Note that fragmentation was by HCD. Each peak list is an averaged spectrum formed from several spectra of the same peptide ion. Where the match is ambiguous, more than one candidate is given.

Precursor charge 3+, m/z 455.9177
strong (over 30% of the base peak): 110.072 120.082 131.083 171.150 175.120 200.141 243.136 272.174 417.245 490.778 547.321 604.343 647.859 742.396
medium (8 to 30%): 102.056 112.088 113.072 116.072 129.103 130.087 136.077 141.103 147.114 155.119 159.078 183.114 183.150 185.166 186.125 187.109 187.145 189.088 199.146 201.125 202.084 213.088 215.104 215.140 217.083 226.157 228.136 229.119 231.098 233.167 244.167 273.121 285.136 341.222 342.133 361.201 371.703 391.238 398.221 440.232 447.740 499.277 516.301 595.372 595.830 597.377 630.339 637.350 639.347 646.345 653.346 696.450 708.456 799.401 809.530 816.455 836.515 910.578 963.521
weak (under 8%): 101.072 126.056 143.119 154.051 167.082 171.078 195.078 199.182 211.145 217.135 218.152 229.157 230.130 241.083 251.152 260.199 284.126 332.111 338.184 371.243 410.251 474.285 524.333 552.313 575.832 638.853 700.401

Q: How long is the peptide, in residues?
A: Length: 12 residues.

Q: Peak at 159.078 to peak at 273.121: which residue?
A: Here the gap is 114.043, a match for asparagine (N) with its residue mass of 114.043.

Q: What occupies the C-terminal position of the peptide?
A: R (arginine).

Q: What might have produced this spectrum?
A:
- ASNLFGLFANRR (confidence 99%)

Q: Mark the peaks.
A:
112.088 imm. R-NH3
120.082 imm. F
131.083 a2
159.078 b2
175.120 y1
273.121 b3
417.245 y7²⁺
490.778 y8²⁺
499.277 y4-NH3
516.301 y4
547.321 y9²⁺
595.830 y10-NH3²⁺
604.343 y10²⁺
638.853 y11-H2O²⁺
639.347 y11-NH3²⁺
646.345 y5-NH3
647.859 y11²⁺
816.455 y7-NH3
963.521 y8-NH3

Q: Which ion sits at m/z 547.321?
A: The ion y9²⁺ gives the peak at m/z 547.321; it corresponds to the last 9 residues (LFGLFANRR), charge 2+.

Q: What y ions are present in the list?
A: y1, y4, y7, y8, y9, y10 and y11.

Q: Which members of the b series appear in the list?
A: b2 and b3.